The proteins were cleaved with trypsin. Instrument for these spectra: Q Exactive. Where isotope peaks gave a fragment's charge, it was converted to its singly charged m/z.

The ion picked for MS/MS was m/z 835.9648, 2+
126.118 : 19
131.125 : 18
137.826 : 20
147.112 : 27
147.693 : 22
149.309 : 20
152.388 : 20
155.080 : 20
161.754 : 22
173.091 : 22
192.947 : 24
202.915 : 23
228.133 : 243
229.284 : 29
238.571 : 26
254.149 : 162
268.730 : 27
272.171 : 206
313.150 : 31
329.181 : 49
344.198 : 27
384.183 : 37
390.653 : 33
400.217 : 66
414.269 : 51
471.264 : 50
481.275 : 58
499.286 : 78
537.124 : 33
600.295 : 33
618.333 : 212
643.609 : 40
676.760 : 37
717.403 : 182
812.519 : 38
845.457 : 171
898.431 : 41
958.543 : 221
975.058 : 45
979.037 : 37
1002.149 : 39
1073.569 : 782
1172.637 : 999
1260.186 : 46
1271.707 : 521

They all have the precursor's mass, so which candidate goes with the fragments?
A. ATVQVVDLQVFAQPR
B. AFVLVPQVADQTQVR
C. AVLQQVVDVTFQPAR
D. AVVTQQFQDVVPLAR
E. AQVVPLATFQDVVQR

It is A, ATVQVVDLQVFAQPR. The b and y ion matches total 11 for A, 0 for B, 2 for C, 2 for D and 0 for E.

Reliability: high
Explained peaks: {"b2-H2O": 155.080, "b2": 173.091, "internal-VQ": 228.133, "b3-H2O": 254.149, "y2": 272.171, "internal-TVQ": 329.181, "b4": 400.217, "y4": 471.264, "b5-H2O": 481.275, "b5": 499.286, "y5": 618.333, "y6": 717.403, "y7": 845.457, "y8": 958.543, "y9": 1073.569, "y10": 1172.637}